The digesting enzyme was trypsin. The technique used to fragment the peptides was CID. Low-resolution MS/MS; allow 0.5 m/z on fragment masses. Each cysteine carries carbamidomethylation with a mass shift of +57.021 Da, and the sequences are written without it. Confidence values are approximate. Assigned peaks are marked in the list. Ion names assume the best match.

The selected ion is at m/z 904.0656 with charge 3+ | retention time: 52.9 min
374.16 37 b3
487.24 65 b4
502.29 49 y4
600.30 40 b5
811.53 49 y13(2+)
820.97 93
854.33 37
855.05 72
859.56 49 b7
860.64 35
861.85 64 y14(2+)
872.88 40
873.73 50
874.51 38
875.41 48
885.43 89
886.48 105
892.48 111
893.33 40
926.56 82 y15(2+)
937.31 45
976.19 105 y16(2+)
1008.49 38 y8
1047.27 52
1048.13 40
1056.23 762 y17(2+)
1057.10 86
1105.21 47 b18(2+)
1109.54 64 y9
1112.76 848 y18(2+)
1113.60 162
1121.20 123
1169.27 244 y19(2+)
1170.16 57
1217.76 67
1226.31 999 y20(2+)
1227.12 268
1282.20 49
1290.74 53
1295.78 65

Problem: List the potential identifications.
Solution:
1) MQNLICVETMMHLTCTNMPEEK (99%)

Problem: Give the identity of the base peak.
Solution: Peak at m/z 1226.31, assigned y20(2+): the last 20 residues (NLICVETMMHLTCTNMPEEK), charge 2+.